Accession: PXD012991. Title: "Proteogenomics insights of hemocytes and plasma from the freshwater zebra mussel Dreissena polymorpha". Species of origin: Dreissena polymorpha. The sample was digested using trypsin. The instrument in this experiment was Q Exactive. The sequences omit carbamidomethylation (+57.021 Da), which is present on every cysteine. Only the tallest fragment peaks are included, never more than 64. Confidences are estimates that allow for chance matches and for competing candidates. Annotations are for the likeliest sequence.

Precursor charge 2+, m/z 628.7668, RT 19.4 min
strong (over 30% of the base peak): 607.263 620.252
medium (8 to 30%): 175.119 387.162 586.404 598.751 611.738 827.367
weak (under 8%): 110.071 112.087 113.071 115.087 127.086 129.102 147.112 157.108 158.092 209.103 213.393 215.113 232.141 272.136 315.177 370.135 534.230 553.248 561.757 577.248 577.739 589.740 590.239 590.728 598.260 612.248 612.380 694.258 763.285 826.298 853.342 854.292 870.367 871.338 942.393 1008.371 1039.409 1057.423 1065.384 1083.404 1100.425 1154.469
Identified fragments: 175.119 is y1, 232.141 is y2, 870.367 is y6, 1100.425 is y8, 272.136 is b2, 387.162 is b3, 534.230 is b4, 694.258 is b5, 854.292 is b6, 157.108 is y1-H2O, 158.092 is y1-NH3, 215.113 is y2-NH3, 853.342 is y6-NH3, 1083.404 is y8-NH3, 370.135 is b3-NH3, 1008.371 is b7-NH3, 1065.384 is b8-NH3, 826.298 is a6, 620.252 is prec-NH3^2, 112.087 is immonium R-NH3
Peptide: RDDFCCK[Carbamyl]GR
ID confidence: fairly high, 90%
Next best: none
Elemental formula: C48H77N19O17S2 | Theoretical neutral mass: 1255.5186 Da | Precursor error: +0.3 ppm | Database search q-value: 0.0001 | Taxon: Dreissena polymorpha | Measured neutral mass: 1255.519 Da | Residues whose order the peaks leave open: none